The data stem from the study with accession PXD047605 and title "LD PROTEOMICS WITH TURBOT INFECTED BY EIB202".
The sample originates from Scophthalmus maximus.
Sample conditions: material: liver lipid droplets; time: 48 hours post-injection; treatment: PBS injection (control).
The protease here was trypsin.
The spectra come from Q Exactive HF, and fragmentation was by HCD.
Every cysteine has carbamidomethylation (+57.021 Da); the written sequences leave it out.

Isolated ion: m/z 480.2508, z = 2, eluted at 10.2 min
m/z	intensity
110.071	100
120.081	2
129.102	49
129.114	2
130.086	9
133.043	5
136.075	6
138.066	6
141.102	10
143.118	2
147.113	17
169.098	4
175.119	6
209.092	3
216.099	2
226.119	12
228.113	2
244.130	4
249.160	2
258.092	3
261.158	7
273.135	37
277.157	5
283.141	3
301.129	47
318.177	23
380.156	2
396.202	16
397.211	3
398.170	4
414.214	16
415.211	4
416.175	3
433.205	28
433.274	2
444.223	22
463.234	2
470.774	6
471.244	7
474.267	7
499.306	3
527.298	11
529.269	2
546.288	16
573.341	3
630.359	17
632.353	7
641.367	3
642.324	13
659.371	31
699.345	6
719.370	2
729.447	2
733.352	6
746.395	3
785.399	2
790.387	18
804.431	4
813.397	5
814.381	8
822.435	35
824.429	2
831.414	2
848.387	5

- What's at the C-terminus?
  Residue: lysine (K).

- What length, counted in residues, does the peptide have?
  Number of residues: 8.

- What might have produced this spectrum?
  HYLLN(deam)GNK
Posterior probability: 0.99

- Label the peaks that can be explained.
  110.071 imm. H; 129.102 y(1)-H2O; 130.086 y(1)-NH3; 136.075 imm. Y; 147.113 y(1); 244.130 y(2)-NH3; 249.160 internal YL-CO; 261.158 y(2); 273.135 a(2); 277.157 internal YL; 301.129 b(2); 318.177 y(3); 396.202 b(3)-H2O; 414.214 b(3); 416.175 y(4)-NH3; 433.205 y(4); 471.244 parent-H2O^2+; 499.306 a(4); 527.298 b(4); 546.288 y(5); 642.324 b(5); 659.371 y(6); 699.345 b(6); 785.399 a(7); 813.397 b(7); 822.435 y(7)

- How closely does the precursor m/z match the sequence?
  The calculated value is m/z 480.2509, and the resulting error is -0.2 ppm.

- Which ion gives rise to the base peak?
  m/z 110.071 corresponds to imm. H, i.e. the immonium ion of histidine.

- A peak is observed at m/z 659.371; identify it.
  Ion y(6) is the peak at m/z 659.371: the last 6 residues (LLNGNK), charge 1+.